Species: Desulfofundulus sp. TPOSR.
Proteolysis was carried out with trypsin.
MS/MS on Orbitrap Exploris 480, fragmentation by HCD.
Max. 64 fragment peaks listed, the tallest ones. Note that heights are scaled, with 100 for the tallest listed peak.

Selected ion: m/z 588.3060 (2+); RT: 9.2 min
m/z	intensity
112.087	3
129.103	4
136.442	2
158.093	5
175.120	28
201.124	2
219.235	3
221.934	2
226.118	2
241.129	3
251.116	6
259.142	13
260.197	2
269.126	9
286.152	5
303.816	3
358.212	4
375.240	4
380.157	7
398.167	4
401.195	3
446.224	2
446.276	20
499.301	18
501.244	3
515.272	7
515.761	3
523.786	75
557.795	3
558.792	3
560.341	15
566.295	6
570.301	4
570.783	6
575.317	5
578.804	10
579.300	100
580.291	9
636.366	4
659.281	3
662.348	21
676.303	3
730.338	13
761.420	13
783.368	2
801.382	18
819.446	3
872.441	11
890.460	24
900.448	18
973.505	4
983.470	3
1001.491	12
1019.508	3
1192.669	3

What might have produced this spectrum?
EREVSEAVTR
Match probability: 0.99

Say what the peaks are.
[(579.300, "precursor-H2O²⁺"), (523.786, "y9²⁺"), (175.120, "y1"), (890.460, "y8"), (662.348, "y6"), (446.276, "y4"), (900.448, "b8"), (801.382, "b7"), (730.338, "b6"), (259.142, "y2-NH3"), (761.420, "y7"), (1001.491, "b9"), (872.441, "y8-H2O"), (269.126, "b2-NH3"), (515.272, "y9-NH3²⁺"), (286.152, "b2"), (158.093, "y1-NH3"), (575.317, "y5"), (398.167, "b3-NH3"), (973.505, "a9"), (358.212, "y3-NH3"), (375.240, "y3"), (501.244, "b9²⁺"), (983.470, "b9-H2O"), (112.087, "R-NH3 immonium"), (401.195, "b7²⁺"), (783.368, "b7-H2O"), (201.124, "internal VT")]

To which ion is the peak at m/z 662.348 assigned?
mz=662.348; ion=y6; description=the last 6 residues (SEAVTR), charge 1+

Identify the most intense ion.
m/z 579.300 is identified as precursor-H2O²⁺, representing the whole peptide after loss of water.

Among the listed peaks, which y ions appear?
y1, y3, y4, y5, y6, y7, y8 and y9.